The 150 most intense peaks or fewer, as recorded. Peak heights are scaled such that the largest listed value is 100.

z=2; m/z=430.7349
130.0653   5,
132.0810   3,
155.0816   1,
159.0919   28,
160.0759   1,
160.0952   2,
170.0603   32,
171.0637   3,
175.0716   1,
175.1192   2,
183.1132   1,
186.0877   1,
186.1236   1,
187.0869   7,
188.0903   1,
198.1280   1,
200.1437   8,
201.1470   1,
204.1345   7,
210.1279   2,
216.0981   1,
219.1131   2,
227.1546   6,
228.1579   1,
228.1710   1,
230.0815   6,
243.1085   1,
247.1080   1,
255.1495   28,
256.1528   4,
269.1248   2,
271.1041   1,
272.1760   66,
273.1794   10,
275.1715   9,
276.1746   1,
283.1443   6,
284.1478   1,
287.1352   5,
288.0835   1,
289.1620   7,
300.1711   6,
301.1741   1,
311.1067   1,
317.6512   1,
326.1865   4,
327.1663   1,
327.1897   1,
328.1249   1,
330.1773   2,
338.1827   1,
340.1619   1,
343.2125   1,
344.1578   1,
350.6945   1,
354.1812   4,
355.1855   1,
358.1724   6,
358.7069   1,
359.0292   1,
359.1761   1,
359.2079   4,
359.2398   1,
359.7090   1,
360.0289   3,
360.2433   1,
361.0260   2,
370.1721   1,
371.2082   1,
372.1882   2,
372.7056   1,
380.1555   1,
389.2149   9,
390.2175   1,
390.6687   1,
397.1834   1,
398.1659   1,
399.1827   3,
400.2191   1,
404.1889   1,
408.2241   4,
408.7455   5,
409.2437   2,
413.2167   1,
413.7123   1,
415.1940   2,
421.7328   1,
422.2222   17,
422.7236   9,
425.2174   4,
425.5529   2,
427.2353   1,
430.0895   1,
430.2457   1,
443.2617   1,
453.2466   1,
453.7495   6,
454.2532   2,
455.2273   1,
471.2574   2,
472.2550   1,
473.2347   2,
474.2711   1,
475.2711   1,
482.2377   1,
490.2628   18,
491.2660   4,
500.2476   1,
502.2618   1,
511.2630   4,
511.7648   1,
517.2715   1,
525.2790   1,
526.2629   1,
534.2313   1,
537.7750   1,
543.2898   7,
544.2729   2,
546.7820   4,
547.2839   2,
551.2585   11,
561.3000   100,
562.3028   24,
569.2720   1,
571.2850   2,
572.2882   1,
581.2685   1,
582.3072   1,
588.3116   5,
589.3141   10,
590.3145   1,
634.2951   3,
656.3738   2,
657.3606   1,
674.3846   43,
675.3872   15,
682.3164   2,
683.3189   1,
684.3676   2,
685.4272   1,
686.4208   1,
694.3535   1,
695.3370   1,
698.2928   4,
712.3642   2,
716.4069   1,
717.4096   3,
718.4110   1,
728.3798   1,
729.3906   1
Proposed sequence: WIATNAGK (confident)
Mods: none | Chemical formula: C39H61N11O11 | Calculated monoisotopic mass: 859.4552 Da | Precursor error: +0.1 ppm | Taxon: Dehalococcoides mccartyi
Identified fragments:
  159.0919 W immonium
  160.0952 W immonium 13C
  186.0877 int. NA
  186.1236 y2-H2O
  204.1345 y2
  216.0981 int. TN
  243.1085 int. NAG
  269.1248 int. ATN-H2O
  272.1760 a2
  273.1794 a2 13C
  275.1715 y3
  276.1746 y3 13C
  287.1352 int. ATN
  300.1711 b2
  301.1741 b2 13C
  343.2125 a3
  344.1578 int. TNAG
  358.1724 int. ATNA
  359.1761 int. ATNA 13C
  371.2082 b3
  372.1882 y4-NH3
  389.2149 y4
  390.2175 y4 13C
  400.2191 int. IATN
  421.7328 parent-H2O++
  422.2222 parent-NH3++
  422.7236 parent-NH3++ 13C
  472.2550 b4
  473.2347 y5-NH3
  490.2628 y5
  491.2660 y5 13C
  543.2898 y6-H2O
  544.2729 y6-NH3
  561.3000 y6
  562.3028 y6 13C
  569.2720 b5-NH3
  656.3738 y7-H2O
  657.3606 y7-NH3
  674.3846 y7
  675.3872 y7 13C

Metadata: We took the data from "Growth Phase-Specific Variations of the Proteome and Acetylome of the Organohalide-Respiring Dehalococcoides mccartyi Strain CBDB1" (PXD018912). Organism of origin: Dehalococcoides mccartyi CBDB1. Sample details: strain: CBDB1; material: cells; medium: carbonate-buffered synthetic medium with acetate, hydrogen and 1,2,3-trichlorobenzene. Proteins were subjected to digestion with trypsin.